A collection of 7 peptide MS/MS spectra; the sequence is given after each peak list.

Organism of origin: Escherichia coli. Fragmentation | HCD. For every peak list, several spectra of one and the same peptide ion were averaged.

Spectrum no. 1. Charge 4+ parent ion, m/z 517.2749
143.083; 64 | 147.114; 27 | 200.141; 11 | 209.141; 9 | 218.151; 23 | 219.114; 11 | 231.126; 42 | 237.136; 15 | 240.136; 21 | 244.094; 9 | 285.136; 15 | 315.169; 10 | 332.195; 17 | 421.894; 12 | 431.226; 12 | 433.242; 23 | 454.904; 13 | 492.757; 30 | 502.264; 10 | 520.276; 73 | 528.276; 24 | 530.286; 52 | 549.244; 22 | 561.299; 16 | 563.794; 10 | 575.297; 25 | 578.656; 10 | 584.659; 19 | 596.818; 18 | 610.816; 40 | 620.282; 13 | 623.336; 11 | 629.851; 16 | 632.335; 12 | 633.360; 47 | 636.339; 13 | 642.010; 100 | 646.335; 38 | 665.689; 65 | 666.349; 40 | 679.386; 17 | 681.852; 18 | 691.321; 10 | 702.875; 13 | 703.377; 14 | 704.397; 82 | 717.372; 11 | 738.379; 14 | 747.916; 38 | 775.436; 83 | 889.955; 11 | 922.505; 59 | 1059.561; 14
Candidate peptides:
#1 AAGDEKHVAKHFAALSTNAK (99%)
Fragment assignments: y18^3 at 642.010, y8 at 775.436, y7 at 704.397, y5 at 520.276, y19^3 at 665.689, b2 at 143.083, y9 at 922.505, y10^2 at 530.286, y6 at 633.360, y14^2 at 747.916, b12^2 at 646.335, y1 at 147.114, y4 at 433.242, y2 at 218.151, y16^3 at 584.659, b13^2 at 681.852, y3 at 332.195, y13^2 at 679.386, y12^2 at 629.851, int. HV at 237.136, int. HF at 285.136, y10 at 1059.561, b13^3 at 454.904, b12^3 at 431.226, int. FA at 219.114, y2-H2O at 200.141, b14^2 at 717.372, b11-H2O^2 at 563.794, y3-NH3 at 315.169, b7-H2O at 691.321, y5-H2O at 502.264, int. HV-CO at 209.141, int. AGD at 244.094

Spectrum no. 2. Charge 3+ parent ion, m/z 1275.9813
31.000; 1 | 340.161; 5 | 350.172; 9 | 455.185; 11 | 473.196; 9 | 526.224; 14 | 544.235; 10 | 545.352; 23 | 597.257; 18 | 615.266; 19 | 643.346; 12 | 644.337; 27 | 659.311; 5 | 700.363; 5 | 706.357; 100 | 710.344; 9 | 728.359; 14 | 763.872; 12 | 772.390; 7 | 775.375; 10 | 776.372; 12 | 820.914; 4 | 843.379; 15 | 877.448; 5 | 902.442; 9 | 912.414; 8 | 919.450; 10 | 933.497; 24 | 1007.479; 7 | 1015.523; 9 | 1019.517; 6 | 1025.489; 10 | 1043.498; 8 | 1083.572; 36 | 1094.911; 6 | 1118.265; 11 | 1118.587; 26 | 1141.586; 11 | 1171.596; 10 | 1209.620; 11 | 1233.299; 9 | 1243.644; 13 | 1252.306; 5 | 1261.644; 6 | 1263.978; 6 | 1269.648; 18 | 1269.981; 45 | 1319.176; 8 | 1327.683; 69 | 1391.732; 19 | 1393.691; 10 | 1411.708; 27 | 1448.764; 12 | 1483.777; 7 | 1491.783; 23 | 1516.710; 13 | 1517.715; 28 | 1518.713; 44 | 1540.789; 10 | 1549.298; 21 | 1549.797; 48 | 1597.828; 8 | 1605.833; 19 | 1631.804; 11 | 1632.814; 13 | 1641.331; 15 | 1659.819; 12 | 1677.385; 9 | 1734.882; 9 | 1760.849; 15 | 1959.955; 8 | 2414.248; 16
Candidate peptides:
#1 AGAGTDAAIDSLKPYLDKGDIIIDGGN[+0.9840]TFFQDTIRR (90%)
Fragment assignments: y27^2 at 1549.797, p-H2O^3 at 1269.981, y4 at 545.352, b8 at 615.266, b8-H2O at 597.257, b24 at 2414.248, b10 at 843.379, b7-H2O at 526.224, b9 at 728.359, y5-NH3 at 643.346, y25^2 at 1448.764, b17 at 1659.819, y33^3 at 1209.620, y20^2 at 1141.586, b6-H2O at 455.185, b13 at 1171.596, b7 at 544.235, b12-H2O at 1025.489, y27-H2O^2 at 1540.789, y34^3 at 1233.299, b6 at 473.196, y30^2 at 1677.385, y31^2 at 1734.882, b9-H2O at 710.344, y23-H2O^2 at 1319.176, b12 at 1043.498, y28-NH3^2 at 1597.828, b11-H2O at 912.414, b20 at 1959.955, y26-NH3^2 at 1483.777, y35^3 at 1252.306, b5-H2O at 340.161, y15^2 at 877.448, a9 at 700.363, y14^2 at 820.914

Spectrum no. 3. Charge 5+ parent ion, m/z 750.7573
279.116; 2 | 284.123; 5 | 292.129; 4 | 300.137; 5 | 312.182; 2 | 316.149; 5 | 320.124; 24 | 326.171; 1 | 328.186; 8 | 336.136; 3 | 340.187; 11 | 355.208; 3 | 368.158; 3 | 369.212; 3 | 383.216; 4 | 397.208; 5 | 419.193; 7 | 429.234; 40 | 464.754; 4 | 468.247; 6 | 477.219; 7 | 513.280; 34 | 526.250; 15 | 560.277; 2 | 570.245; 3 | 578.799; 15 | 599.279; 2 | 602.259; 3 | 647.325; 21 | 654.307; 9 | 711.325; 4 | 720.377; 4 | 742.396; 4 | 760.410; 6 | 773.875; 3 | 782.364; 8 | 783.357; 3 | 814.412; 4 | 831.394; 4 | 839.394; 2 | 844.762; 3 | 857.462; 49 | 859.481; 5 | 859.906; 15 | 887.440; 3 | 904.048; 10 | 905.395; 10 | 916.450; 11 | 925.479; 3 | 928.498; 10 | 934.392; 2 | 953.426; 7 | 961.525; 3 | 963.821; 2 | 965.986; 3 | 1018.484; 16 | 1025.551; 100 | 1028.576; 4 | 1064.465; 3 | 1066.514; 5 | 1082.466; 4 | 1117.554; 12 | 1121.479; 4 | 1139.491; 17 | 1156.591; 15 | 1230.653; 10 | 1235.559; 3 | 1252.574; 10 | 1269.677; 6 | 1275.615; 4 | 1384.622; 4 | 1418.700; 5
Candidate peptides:
#1 ADPLEQGAGDQGLMFGYATNETDVLMPAPITYAHR (99%)
Fragment assignments: y9 at 1025.551, y7 at 857.462, y7^2 at 429.234, y9^2 at 513.280, y5 at 647.325, b12 at 1139.491, y10^2 at 578.799, y10 at 1156.591, b5 at 526.250, int. PLE at 340.187, b13 at 1252.574, y8 at 928.498, b6 at 654.307, int. DVL at 328.186, b8 at 782.364, y11 at 1269.677, int. PLEQ at 468.247, y6 at 760.410, int. TDV at 316.149, b3 at 284.123, b4 at 397.208, int. MPA at 300.137, b7 at 711.325, y8^2 at 464.754, b12-H2O at 1121.479, y3 at 383.216, b11 at 1082.466, int. GYA at 292.129, y13^2 at 742.396, b8 isotope at 783.357, b13-NH3 at 1235.559, int. FGY at 368.158, a4 at 369.212, int. MFG at 336.136, b11-H2O at 1064.465, y2 at 312.182, int. MF at 279.116, b9 at 839.394, int. DPL at 326.171

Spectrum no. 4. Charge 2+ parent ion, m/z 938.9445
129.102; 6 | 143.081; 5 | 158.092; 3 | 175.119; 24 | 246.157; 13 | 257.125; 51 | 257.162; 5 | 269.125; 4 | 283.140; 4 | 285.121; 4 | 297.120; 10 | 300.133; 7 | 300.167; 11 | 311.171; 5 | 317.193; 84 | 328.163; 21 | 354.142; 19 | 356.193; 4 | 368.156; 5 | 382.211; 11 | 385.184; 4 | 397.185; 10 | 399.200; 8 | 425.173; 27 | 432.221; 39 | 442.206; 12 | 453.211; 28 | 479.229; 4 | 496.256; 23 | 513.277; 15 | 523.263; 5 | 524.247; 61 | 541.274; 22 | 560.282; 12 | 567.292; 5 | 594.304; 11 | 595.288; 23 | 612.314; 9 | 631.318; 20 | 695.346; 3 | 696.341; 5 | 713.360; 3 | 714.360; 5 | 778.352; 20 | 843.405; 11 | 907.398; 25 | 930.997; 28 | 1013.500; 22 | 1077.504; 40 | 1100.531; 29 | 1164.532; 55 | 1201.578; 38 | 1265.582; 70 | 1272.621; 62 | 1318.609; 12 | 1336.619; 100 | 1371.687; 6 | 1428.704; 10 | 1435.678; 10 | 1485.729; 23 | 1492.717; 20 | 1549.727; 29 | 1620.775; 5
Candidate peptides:
#1 AANAGGVATSGLEM[+15.9949]AQN[+0.9840]AAR (99%)
Fragment assignments: y13 at 1336.619, y3 at 317.193, y12 at 1265.582, y13-CH4SO at 1272.621, b7-NH3 at 524.247, y11 at 1164.532, b3 at 257.125, y10 at 1077.504, y4 at 432.221, y12-CH4SO at 1201.578, y11-CH4SO at 1100.531, y16 at 1549.727, b6-NH3 at 425.173, y8 at 907.398, y1 at 175.119, y16-CH4SO at 1485.729, b8-NH3 at 595.288, b7 at 541.274, y10-CH4SO at 1013.500, b4 at 328.163, y15 at 1492.717, y6 at 631.318, y7 at 778.352, a7 at 513.277, y2 at 246.157, y13-H2O at 1318.609, b6 at 442.206, y5 at 560.282, y8-CH4SO at 843.405, b8-H2O at 594.304, y3-NH3 at 300.167, y14 at 1435.678, y15-CH4SO at 1428.704, b8 at 612.314, int. NAGG at 300.133, y14-CH4SO at 1371.687, y17 at 1620.775, b7-H2O at 523.263, b2 at 143.081, b9-NH3 at 696.341, b5-NH3 at 368.156, y7-CH4SO at 714.360, b5 at 385.184, b9 at 713.360, b9-H2O at 695.346, y1-NH3 at 158.092

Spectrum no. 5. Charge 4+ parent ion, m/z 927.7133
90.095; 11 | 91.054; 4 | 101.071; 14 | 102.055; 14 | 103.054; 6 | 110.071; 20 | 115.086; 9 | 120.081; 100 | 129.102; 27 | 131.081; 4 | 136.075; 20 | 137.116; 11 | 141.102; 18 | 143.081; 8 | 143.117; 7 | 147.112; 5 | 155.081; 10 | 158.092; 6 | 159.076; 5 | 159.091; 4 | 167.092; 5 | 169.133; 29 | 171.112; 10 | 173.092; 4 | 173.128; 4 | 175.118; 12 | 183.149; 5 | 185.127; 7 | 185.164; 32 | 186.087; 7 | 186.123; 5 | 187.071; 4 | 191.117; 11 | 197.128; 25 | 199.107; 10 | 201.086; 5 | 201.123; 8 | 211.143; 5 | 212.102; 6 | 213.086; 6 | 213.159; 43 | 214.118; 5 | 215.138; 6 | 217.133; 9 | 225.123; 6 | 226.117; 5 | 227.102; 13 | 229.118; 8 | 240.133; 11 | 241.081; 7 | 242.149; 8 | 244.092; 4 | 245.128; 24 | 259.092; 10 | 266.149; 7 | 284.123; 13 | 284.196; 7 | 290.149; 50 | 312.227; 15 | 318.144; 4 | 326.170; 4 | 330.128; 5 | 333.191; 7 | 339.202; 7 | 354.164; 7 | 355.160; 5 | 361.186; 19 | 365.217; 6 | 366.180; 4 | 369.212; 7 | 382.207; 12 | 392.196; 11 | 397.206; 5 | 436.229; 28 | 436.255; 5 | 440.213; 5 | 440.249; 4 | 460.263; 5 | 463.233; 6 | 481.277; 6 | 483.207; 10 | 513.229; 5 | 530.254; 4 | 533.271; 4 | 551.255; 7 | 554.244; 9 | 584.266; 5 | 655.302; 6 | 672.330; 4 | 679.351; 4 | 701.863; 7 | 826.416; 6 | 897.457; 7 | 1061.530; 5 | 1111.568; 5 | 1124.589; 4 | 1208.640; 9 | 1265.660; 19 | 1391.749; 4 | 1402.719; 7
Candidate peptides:
#1 AAFAFPAPVANVESDVGC[+57.0215]LELFHGPTLAFKDFGGR (90%)
Fragment assignments: immonium F at 120.081, b3 at 290.149, y4 at 436.229, immonium H at 110.071, y12 at 1265.660, b4 at 361.186, immonium E at 102.055, int. PVAN at 382.207, y1 at 175.118, y11 at 1208.640, a2 at 115.086, b2 at 143.081, y8 at 897.457, y5 at 551.255, y13 at 1402.719, a4 at 333.191, int. GPTL at 369.212, int. PAP at 266.149, y13^2 at 701.863, int. APVA at 339.202, int. FAFP at 463.233, int. PAPV at 365.217, y1-NH3 at 158.092, int. PVANV at 481.277, y7 at 826.416, y19^2 at 1061.530, int. PAPVA at 436.255, y6 at 679.351, int. FAF at 366.180

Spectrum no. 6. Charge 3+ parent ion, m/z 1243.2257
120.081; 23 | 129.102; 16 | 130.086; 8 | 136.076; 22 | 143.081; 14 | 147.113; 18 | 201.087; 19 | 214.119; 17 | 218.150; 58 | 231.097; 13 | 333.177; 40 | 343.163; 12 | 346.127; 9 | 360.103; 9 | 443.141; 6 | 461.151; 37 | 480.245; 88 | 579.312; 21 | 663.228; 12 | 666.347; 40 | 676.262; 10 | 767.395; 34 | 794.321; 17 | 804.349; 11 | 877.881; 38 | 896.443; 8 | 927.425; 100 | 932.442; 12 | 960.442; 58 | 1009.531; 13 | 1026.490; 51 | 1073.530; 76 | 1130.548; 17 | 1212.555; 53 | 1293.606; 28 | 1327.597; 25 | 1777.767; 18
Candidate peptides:
#1 AAAEGEM[+15.9949]KGVLGYTEDDVVSTDFNGEVC[+57.0215]TSVFDAK (99%)
Fragment assignments: y8 at 927.425, y4 at 480.245, b11 at 1073.530, b10 at 960.442, y2 at 218.150, y11 at 1212.555, y9 at 1026.490, y3 at 333.177, y6 at 666.347, int. TEDD at 461.151, y7 at 767.395, b13 at 1293.606, immonium F at 120.081, immonium Y at 136.076, y5 at 579.312, int. AE at 201.087, y1 at 147.113, b3 at 214.119, b12 at 1130.548, y1-H2O at 129.102, b2 at 143.081, b11-CH4SO at 1009.531, int. TE at 231.097, a10 at 932.442, b4 at 343.163, b8 at 804.349, b7 at 676.262, int. EDD at 360.103, int. TED at 346.127, y1-NH3 at 130.086, b10-CH4SO at 896.443

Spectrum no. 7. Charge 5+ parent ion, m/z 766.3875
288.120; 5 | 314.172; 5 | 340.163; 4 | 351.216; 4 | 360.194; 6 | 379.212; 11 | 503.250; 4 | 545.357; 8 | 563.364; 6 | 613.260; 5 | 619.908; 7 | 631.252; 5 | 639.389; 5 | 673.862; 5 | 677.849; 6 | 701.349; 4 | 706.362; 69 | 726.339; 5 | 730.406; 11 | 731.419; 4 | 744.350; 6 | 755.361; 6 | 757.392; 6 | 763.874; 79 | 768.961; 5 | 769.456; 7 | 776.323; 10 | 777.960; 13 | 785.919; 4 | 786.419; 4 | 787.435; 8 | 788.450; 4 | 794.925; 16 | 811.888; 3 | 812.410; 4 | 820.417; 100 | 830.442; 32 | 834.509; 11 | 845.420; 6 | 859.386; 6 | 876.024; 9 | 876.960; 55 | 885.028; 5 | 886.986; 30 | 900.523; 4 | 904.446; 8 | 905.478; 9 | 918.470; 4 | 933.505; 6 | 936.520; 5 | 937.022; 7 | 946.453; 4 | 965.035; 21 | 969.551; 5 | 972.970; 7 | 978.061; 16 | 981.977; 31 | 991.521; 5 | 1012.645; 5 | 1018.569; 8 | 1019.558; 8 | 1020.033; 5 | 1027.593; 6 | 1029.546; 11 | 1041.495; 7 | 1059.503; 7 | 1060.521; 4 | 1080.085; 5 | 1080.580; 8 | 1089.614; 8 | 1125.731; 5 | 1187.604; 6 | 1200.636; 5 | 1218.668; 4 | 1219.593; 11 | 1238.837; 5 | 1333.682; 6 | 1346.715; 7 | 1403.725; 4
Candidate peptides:
#1 AGAGTDSAIDSLKPYLETGDIIIDGGNTFFQDTIRR (90%)
Fragment assignments: y14^2 at 820.417, y13^2 at 763.874, y12^2 at 706.362, y15^2 at 876.960, b20^2 at 981.977, y4 at 545.357, b20-H2O^2 at 972.970, b12 at 1059.503, b12-H2O at 1041.495, y11^2 at 677.849, b17^2 at 845.420, b10 at 859.386, y16^2 at 933.505, b9 at 744.350, y13-NH3^2 at 755.361, b13 at 1187.604, int. ETG at 288.120, b8-H2O at 613.260, b9-H2O at 726.339, int. PYLE at 503.250, b12 isotope at 1060.521, b5-H2O at 340.163, y6 at 788.450